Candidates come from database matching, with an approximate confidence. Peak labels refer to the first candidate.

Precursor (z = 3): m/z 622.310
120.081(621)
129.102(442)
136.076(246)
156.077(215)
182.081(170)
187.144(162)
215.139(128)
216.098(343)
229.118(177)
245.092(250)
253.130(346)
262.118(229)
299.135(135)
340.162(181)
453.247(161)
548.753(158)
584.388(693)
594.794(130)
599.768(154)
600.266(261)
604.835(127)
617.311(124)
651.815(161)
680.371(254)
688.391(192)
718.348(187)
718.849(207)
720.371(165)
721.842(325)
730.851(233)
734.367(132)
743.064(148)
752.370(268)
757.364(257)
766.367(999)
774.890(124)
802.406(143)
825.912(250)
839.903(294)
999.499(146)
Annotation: 216.098 is b2+, 262.118 is y2+, 299.135 is b3-H2O+, 617.311 is y10++, 718.348 is y12++, 718.849 is y12++ 13C, 774.890 is y13++, 802.406 is b14++
Possible identities:
1. TNTLAMTEEEKNIKWG (confidence 90%)
Mods: none | Molecular formula: C80H129N21O28S | Calculated mass: 1863.9037 Da | Cleavages seen: 5 of 15 | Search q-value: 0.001 | Organism: Homo sapiens | Measured neutral mass: 1863.908 Da | Stretches of unproven order: T1-N2, A5-M6, T7-K14, W15-G16

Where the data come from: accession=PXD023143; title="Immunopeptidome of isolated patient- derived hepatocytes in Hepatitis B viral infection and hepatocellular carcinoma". Sample: Homo sapiens. Sample details: extract: HLA-I bound peptides (immunoprecipitation). There was no protease digestion in this experiment. The peptide ions were fragmented by HCD; the mass spectrometer was Orbitrap Fusion Lumos.